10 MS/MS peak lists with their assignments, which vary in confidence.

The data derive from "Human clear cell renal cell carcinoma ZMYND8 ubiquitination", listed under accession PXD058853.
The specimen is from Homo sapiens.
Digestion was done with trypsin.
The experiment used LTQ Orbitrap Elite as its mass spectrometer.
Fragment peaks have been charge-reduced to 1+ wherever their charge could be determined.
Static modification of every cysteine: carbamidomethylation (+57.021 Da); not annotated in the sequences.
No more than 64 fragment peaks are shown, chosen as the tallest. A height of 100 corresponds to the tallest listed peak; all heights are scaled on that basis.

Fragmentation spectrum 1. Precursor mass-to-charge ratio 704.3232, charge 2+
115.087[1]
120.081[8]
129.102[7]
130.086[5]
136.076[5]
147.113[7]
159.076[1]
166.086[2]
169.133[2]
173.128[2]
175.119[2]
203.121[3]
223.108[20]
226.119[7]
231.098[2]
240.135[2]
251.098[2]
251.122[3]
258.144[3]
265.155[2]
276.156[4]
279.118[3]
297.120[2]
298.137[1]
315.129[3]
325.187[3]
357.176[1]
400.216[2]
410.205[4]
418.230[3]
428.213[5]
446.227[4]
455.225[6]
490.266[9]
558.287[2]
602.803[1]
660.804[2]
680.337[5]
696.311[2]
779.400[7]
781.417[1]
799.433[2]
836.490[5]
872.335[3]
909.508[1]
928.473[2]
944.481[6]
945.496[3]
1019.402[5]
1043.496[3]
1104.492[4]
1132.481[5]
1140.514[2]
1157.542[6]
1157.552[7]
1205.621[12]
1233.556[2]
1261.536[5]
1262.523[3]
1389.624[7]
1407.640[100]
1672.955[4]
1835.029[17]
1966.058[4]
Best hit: not identified

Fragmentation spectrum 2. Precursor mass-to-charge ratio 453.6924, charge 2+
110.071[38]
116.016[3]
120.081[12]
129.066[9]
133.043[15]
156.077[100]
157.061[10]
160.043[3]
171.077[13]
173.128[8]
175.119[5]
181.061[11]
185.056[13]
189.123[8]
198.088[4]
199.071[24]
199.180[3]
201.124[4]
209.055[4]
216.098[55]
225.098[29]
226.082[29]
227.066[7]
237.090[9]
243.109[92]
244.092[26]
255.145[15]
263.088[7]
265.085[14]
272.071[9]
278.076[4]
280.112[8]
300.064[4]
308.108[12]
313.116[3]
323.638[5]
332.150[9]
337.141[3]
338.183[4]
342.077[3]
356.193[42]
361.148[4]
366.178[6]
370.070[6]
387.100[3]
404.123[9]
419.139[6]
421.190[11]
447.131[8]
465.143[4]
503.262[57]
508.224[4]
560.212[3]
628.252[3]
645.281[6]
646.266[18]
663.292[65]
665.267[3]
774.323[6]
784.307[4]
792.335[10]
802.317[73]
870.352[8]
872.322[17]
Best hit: NECFLSH (prob. 99%)
Molecular formula: C38H55N11O13S
Error: +0.1 ppm
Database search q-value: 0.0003
Source protein: Albumin (ALB, P02769)
Species: Bos taurus
Fragment annotation:
110.071[38] "imm H"
116.016[3] "n/a"
120.081[12] "imm F"
129.066[9] "n/a"
133.043[15] "imm C(cam)"
156.077[100] "y1"
157.061[10] "n/a"
160.043[3] "n/a"
171.077[13] "n/a"
173.128[8] "internal LS-CO"
175.119[5] "n/a"
181.061[11] "n/a"
185.056[13] "n/a"
189.123[8] "n/a"
198.088[4] "n/a"
199.071[24] "n/a"
199.180[3] "n/a"
201.124[4] "internal LS"
209.055[4] "n/a"
216.098[55] "a2"
225.098[29] "y2-H2O"
226.082[29] "b2-H2O"
227.066[7] "b2-NH3"
237.090[9] "n/a"
243.109[92] "y2"
244.092[26] "b2"
255.145[15] "n/a"
263.088[7] "n/a"
265.085[14] "n/a"
272.071[9] "n/a"
278.076[4] "n/a"
280.112[8] "internal CF-CO"
300.064[4] "n/a"
308.108[12] "internal CF"
313.116[3] "n/a"
323.638[5] "n/a"
332.150[9] "y5^2+"
337.141[3] "n/a"
338.183[4] "y3-H2O"
342.077[3] "n/a"
356.193[42] "y3"
361.148[4] "n/a"
366.178[6] "n/a"
370.070[6] "n/a"
387.100[3] "b3-NH3"
404.123[9] "b3"
419.139[6] "n/a"
421.190[11] "internal CFL"
447.131[8] "n/a"
465.143[4] "n/a"
503.262[57] "y4"
508.224[4] "internal CFLS"
560.212[3] "n/a"
628.252[3] "n/a"
645.281[6] "y5-H2O"
646.266[18] "b5-H2O"
663.292[65] "y5"
665.267[3] "n/a"
774.323[6] "y6-H2O"
784.307[4] "n/a"
792.335[10] "y6"
802.317[73] "n/a"
870.352[8] "n/a"
872.322[17] "n/a"

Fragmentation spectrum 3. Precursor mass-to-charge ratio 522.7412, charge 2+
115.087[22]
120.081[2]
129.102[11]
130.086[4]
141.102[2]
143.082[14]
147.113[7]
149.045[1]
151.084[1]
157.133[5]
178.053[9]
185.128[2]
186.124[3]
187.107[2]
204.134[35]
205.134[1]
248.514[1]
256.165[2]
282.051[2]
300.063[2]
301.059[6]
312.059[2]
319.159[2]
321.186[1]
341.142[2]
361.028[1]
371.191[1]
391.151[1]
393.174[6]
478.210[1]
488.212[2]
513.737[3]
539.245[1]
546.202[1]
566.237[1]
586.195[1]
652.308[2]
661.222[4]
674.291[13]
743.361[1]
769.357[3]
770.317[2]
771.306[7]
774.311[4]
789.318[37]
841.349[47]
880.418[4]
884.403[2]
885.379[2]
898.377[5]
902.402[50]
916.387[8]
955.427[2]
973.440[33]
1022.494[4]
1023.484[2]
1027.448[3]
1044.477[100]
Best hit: AAIDWFDGK and a sodium ion in place of a proton (+21.982 Da), position not fixed by the fragments (prob. 90%)
Fragment annotation:
115.087[22] "a2"
120.081[2] "imm F"
129.102[11] "y1-H2O"
130.086[4] "y1-NH3"
141.102[2] "n/a"
143.082[14] "b2"
147.113[7] "y1"
149.045[1] "n/a"
151.084[1] "n/a"
157.133[5] "internal AI-CO"
178.053[9] "n/a"
185.128[2] "internal AI"
186.124[3] "y2-H2O"
187.107[2] "y2-NH3"
204.134[35] "y2"
205.134[1] "n/a"
248.514[1] "n/a"
256.165[2] "b3"
282.051[2] "n/a"
300.063[2] "n/a"
301.059[6] "n/a"
312.059[2] "n/a"
319.159[2] "n/a"
321.186[1] "n/a"
341.142[2] "y3"
361.028[1] "n/a"
371.191[1] "b4"
391.151[1] "n/a"
393.174[6] "n/a"
478.210[1] "n/a"
488.212[2] "y4"
513.737[3] "parent-H2O^2+"
539.245[1] "n/a"
546.202[1] "n/a"
566.237[1] "n/a"
586.195[1] "internal DWFD(+21.98)"
652.308[2] "n/a"
661.222[4] "n/a"
674.291[13] "y5"
743.361[1] "n/a"
769.357[3] "n/a"
770.317[2] "n/a"
771.306[7] "y6-H2O"
774.311[4] "n/a"
789.318[37] "y6"
841.349[47] "b7"
880.418[4] "n/a"
884.403[2] "n/a"
885.379[2] "y7-NH3"
898.377[5] "b8"
902.402[50] "y7"
916.387[8] "n/a"
955.427[2] "y8-H2O"
973.440[33] "y8"
1022.494[4] "n/a"
1023.484[2] "n/a"
1027.448[3] "n/a"
1044.477[100] "parent"

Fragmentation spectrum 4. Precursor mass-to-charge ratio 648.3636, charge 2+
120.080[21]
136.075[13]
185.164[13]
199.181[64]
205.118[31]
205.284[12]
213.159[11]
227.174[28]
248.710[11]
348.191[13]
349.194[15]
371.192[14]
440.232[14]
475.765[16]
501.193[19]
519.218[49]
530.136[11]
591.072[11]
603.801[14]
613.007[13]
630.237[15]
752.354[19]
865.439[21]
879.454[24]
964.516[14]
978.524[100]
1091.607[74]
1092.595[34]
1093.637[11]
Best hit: LIEGLSHEVIVS (prob. 70%) or other (prob. 30%)
Fragment annotation:
120.080[21] "n/a"
136.075[13] "n/a"
185.164[13] "internal VI-CO"
199.181[64] "a2"
205.118[31] "y2"
205.284[12] "n/a"
213.159[11] "internal VI"
227.174[28] "b2"
248.710[11] "n/a"
348.191[13] "n/a"
349.194[15] "n/a"
371.192[14] "n/a"
440.232[14] "b8^2+"
475.765[16] "n/a"
501.193[19] "n/a"
519.218[49] "n/a"
530.136[11] "n/a"
591.072[11] "n/a"
603.801[14] "n/a"
613.007[13] "n/a"
630.237[15] "n/a"
752.354[19] "n/a"
865.439[21] "n/a"
879.454[24] "b8"
964.516[14] "n/a"
978.524[100] "b9"
1091.607[74] "b10"
1092.595[34] "n/a"
1093.637[11] "n/a"

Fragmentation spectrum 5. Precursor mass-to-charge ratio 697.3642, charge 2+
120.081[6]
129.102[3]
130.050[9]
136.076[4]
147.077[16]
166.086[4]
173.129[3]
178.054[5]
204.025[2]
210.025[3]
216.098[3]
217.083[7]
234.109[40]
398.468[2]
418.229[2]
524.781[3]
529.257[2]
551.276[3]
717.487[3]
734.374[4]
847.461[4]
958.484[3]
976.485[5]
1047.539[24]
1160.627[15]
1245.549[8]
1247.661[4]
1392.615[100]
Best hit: KFESEILEAISQ (prob. 99%)
Molecular formula: C62H100N14O22
Error: +0.1 ppm
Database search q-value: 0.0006
Source protein: ATP-dependent RNA helicase A (DHX9, Q08211)
Species: Homo sapiens
Fragment annotation:
120.081[6] "imm F"
129.102[3] "n/a"
130.050[9] "y1-NH3"
136.076[4] "n/a"
147.077[16] "y1"
166.086[4] "n/a"
173.129[3] "n/a"
178.054[5] "n/a"
204.025[2] "n/a"
210.025[3] "n/a"
216.098[3] "y2-H2O"
217.083[7] "y2-NH3"
234.109[40] "y2"
398.468[2] "n/a"
418.229[2] "y4"
524.781[3] "n/a"
529.257[2] "y5-H2O"
551.276[3] "n/a"
717.487[3] "n/a"
734.374[4] "b6"
847.461[4] "b7"
958.484[3] "b8-H2O"
976.485[5] "b8"
1047.539[24] "b9"
1160.627[15] "b10"
1245.549[8] "n/a"
1247.661[4] "b11"
1392.615[100] "n/a"

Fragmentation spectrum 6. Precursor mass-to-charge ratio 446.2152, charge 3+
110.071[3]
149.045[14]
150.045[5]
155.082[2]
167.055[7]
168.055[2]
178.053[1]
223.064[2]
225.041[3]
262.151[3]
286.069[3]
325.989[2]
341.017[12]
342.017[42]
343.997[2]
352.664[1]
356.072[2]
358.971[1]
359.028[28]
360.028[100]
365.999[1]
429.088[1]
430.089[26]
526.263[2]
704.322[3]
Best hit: PGMPLHPETDSR (prob. 60%) or other (prob. 40%)
Fragment annotation:
110.071[3] "imm H"
149.045[14] "n/a"
150.045[5] "n/a"
155.082[2] "b2"
167.055[7] "n/a"
168.055[2] "n/a"
178.053[1] "n/a"
223.064[2] "n/a"
225.041[3] "n/a"
262.151[3] "y2"
286.069[3] "n/a"
325.989[2] "n/a"
341.017[12] "n/a"
342.017[42] "n/a"
343.997[2] "n/a"
352.664[1] "y6^2+"
356.072[2] "n/a"
358.971[1] "n/a"
359.028[28] "n/a"
360.028[100] "n/a"
365.999[1] "n/a"
429.088[1] "n/a"
430.089[26] "n/a"
526.263[2] "y9^2+"
704.322[3] "y6"

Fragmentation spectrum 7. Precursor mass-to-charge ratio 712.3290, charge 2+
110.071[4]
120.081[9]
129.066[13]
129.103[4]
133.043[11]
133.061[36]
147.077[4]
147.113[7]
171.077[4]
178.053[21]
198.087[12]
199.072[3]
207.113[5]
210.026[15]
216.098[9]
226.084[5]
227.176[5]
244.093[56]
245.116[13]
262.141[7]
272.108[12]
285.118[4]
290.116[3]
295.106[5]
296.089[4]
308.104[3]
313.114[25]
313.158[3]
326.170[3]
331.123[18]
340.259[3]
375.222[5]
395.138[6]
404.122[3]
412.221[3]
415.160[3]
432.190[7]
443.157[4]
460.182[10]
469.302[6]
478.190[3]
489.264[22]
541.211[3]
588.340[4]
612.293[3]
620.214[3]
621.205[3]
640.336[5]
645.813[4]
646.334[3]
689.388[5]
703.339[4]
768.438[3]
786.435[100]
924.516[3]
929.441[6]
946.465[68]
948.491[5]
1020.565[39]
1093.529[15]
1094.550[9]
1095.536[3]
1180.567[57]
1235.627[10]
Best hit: N(+0.98)QSFCPTVNLDK (prob. 95%) or NQ(+0.98)SFCPTVNLDK (prob. 5%)
The fragments leave the site open.
Molecular formula: C60H94N16O22S
Error: -1.0 ppm
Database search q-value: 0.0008
Source protein: Large ribosomal subunit protein uL15 (RPL27A, P46776)
Species: Homo sapiens
Fragment annotation (best match):
110.071[4] "n/a"
120.081[9] "imm F"
129.066[13] "n/a"
129.103[4] "y1-H2O"
133.043[11] "imm C(cam)"
133.061[36] "n/a"
147.077[4] "n/a"
147.113[7] "y1"
171.077[4] "n/a"
178.053[21] "n/a"
198.087[12] "n/a"
199.072[3] "n/a"
207.113[5] "n/a"
210.026[15] "n/a"
216.098[9] "a2"
226.084[5] "b2-H2O"
227.176[5] "n/a"
244.093[56] "b2"
245.116[13] "y2-NH3"
262.141[7] "y2"
272.108[12] "n/a"
285.118[4] "n/a"
290.116[3] "n/a"
295.106[5] "n/a"
296.089[4] "n/a"
308.104[3] "internal FC"
313.114[25] "b3-H2O"
313.158[3] "n/a"
326.170[3] "n/a"
331.123[18] "b3"
340.259[3] "n/a"
375.222[5] "y3"
395.138[6] "internal SFC"
404.122[3] "n/a"
412.221[3] "internal PTVN"
415.160[3] "n/a"
432.190[7] "n/a"
443.157[4] "n/a"
460.182[10] "b4-H2O"
469.302[6] "n/a"
478.190[3] "b4"
489.264[22] "y4"
541.211[3] "n/a"
588.340[4] "y5"
612.293[3] "n/a"
620.214[3] "b5-H2O"
621.205[3] "b5-NH3"
640.336[5] "n/a"
645.813[4] "y11-H2O^2+"
646.334[3] "n/a"
689.388[5] "y6"
703.339[4] "n/a"
768.438[3] "y7-H2O"
786.435[100] "y7"
924.516[3] "n/a"
929.441[6] "y8-NH3"
946.465[68] "y8"
948.491[5] "n/a"
1020.565[39] "n/a"
1093.529[15] "y9"
1094.550[9] "n/a"
1095.536[3] "n/a"
1180.567[57] "y10"
1235.627[10] "n/a"

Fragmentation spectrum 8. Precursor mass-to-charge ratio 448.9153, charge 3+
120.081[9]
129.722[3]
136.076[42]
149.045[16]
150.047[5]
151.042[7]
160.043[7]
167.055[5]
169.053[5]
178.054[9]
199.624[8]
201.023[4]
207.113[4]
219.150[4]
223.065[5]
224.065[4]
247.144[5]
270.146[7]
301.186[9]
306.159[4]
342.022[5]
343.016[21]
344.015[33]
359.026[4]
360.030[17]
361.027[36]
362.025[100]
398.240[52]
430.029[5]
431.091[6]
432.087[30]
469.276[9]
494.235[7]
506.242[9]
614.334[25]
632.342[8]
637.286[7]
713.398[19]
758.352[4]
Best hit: KWEGLVYAPPGK (prob. 90%)
Molecular formula: C65H97N15O16
Error: +0.2 ppm
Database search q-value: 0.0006
Source protein: Thyroid hormone receptor-associated protein 3 (THRAP3, Q9Y2W1)
Species: Homo sapiens
Fragment annotation:
120.081[9] "n/a"
129.722[3] "n/a"
136.076[42] "imm Y"
149.045[16] "n/a"
150.047[5] "n/a"
151.042[7] "n/a"
160.043[7] "n/a"
167.055[5] "n/a"
169.053[5] "n/a"
178.054[9] "n/a"
199.624[8] "y4^2+"
201.023[4] "n/a"
207.113[4] "n/a"
219.150[4] "n/a"
223.065[5] "n/a"
224.065[4] "n/a"
247.144[5] "n/a"
270.146[7] "n/a"
301.186[9] "y3"
306.159[4] "n/a"
342.022[5] "n/a"
343.016[21] "n/a"
344.015[33] "n/a"
359.026[4] "n/a"
360.030[17] "n/a"
361.027[36] "n/a"
362.025[100] "n/a"
398.240[52] "y4"
430.029[5] "n/a"
431.091[6] "n/a"
432.087[30] "n/a"
469.276[9] "y5"
494.235[7] "n/a"
506.242[9] "n/a"
614.334[25] "b5"
632.342[8] "y6"
637.286[7] "n/a"
713.398[19] "b6"
758.352[4] "n/a"

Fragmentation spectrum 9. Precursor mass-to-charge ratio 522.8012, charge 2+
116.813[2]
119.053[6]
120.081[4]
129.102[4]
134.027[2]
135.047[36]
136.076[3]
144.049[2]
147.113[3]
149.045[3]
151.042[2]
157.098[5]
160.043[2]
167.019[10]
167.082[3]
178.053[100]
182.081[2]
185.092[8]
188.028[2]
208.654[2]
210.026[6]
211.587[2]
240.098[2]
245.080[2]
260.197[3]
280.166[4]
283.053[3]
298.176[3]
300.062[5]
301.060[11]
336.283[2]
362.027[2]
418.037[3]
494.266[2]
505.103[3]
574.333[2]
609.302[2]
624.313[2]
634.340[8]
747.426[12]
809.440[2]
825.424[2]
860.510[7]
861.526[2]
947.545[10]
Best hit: PSILSASELK (prob. 99%)
Molecular formula: C46H81N11O16
Error: +1.5 ppm
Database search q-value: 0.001
Source protein: Protein PRRC2C (PRRC2C, Q9Y520)
Species: Homo sapiens
Fragment annotation:
116.813[2] "n/a"
119.053[6] "n/a"
120.081[4] "n/a"
129.102[4] "y1-H2O"
134.027[2] "n/a"
135.047[36] "n/a"
136.076[3] "n/a"
144.049[2] "n/a"
147.113[3] "y1"
149.045[3] "n/a"
151.042[2] "n/a"
157.098[5] "a2"
160.043[2] "n/a"
167.019[10] "n/a"
167.082[3] "b2-H2O"
178.053[100] "n/a"
182.081[2] "n/a"
185.092[8] "b2"
188.028[2] "n/a"
208.654[2] "n/a"
210.026[6] "n/a"
211.587[2] "n/a"
240.098[2] "n/a"
245.080[2] "n/a"
260.197[3] "y2"
280.166[4] "b3-H2O"
283.053[3] "n/a"
298.176[3] "b3"
300.062[5] "n/a"
301.060[11] "n/a"
336.283[2] "n/a"
362.027[2] "n/a"
418.037[3] "n/a"
494.266[2] "n/a"
505.103[3] "n/a"
574.333[2] "n/a"
609.302[2] "n/a"
624.313[2] "n/a"
634.340[8] "y6"
747.426[12] "y7"
809.440[2] "n/a"
825.424[2] "n/a"
860.510[7] "y8"
861.526[2] "n/a"
947.545[10] "y9"

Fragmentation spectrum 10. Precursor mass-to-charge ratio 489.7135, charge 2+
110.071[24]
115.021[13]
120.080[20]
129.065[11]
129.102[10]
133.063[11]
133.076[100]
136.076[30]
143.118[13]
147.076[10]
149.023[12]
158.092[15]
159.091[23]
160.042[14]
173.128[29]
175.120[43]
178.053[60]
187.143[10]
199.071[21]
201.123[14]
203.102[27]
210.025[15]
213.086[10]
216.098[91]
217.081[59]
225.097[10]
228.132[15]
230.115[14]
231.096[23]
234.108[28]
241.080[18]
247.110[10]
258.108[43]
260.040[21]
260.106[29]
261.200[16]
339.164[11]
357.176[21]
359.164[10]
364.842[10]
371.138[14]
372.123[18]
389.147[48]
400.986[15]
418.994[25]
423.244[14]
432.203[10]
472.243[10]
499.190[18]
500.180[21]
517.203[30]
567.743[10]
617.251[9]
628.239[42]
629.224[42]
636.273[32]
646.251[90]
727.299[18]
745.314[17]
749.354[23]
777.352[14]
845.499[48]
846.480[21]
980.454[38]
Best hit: QEMQEVQS (prob. 98%)
Molecular formula: C38H63N11O17S
Error: +0.0 ppm
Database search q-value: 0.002
Source protein: Heterogeneous nuclear ribonucleoproteins A2/B1 (HNRNPA2B1, P22626)
Species: Homo sapiens
Fragment annotation:
110.071[24] "n/a"
115.021[13] "n/a"
120.080[20] "n/a"
129.065[11] "n/a"
129.102[10] "n/a"
133.063[11] "n/a"
133.076[100] "n/a"
136.076[30] "n/a"
143.118[13] "n/a"
147.076[10] "n/a"
149.023[12] "n/a"
158.092[15] "n/a"
159.091[23] "n/a"
160.042[14] "n/a"
173.128[29] "n/a"
175.120[43] "n/a"
178.053[60] "n/a"
187.143[10] "n/a"
199.071[21] "n/a"
201.123[14] "n/a"
203.102[27] "n/a"
210.025[15] "n/a"
213.086[10] "n/a"
216.098[91] "y2-H2O"
217.081[59] "y2-NH3"
225.097[10] "n/a"
228.132[15] "n/a"
230.115[14] "a2"
231.096[23] "n/a"
234.108[28] "y2"
241.080[18] "b2-NH3"
247.110[10] "n/a"
258.108[43] "b2"
260.040[21] "n/a"
260.106[29] "n/a"
261.200[16] "n/a"
339.164[11] "internal QEV-H2O"
357.176[21] "internal QEV"
359.164[10] "n/a"
364.842[10] "n/a"
371.138[14] "b3-H2O"
372.123[18] "b3-NH3"
389.147[48] "b3"
400.986[15] "n/a"
418.994[25] "n/a"
423.244[14] "n/a"
432.203[10] "n/a"
472.243[10] "n/a"
499.190[18] "b4-H2O"
500.180[21] "b4-NH3"
517.203[30] "b4"
567.743[10] "n/a"
617.251[9] "n/a"
628.239[42] "b5-H2O"
629.224[42] "b5-NH3"
636.273[32] "n/a"
646.251[90] "b5"
727.299[18] "b6-H2O"
745.314[17] "b6"
749.354[23] "n/a"
777.352[14] "n/a"
845.499[48] "n/a"
846.480[21] "n/a"
980.454[38] "n/a"